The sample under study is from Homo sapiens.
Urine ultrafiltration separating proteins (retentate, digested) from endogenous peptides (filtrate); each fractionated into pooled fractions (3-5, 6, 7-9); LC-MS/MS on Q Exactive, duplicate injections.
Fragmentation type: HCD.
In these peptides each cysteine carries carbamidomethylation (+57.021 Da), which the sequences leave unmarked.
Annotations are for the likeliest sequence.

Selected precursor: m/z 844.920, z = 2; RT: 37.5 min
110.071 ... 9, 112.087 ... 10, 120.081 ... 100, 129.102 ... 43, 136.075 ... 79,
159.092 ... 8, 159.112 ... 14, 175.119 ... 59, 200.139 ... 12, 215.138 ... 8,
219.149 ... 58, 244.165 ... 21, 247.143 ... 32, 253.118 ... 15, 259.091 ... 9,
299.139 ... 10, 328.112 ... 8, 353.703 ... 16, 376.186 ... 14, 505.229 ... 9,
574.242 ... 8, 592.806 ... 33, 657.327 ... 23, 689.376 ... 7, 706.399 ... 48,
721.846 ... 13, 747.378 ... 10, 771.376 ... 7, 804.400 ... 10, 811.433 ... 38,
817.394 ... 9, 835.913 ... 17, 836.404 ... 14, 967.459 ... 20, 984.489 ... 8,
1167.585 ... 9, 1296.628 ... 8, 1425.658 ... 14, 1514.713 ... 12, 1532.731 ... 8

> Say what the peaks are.
175.12 y1 +R | 706.40 y5 | 984.49 y7 +YD | 592.81 y9^2 +SI | 657.33 y10^2 +E | 721.85 y11^2 +E | 771.38 y12^2 +V | 247.14 b2 +FV | 376.19 b3 +E | 505.23 b4 +E | 1514.71 b12 | 689.38 y5-17 | 804.40 y6-17 | 967.46 y7-17 | 1167.59 y9-17 | 1296.63 y10-17 | 1425.66 y11-17 | 219.15 a2 | 835.91 p-18^2 | 836.40 p-17^2 | 259.09 EE internal | 112.09 immonium R-17 | 120.08 immonium F | 136.08 immonium Y

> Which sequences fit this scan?
FVEESIYDEFVRR - 99%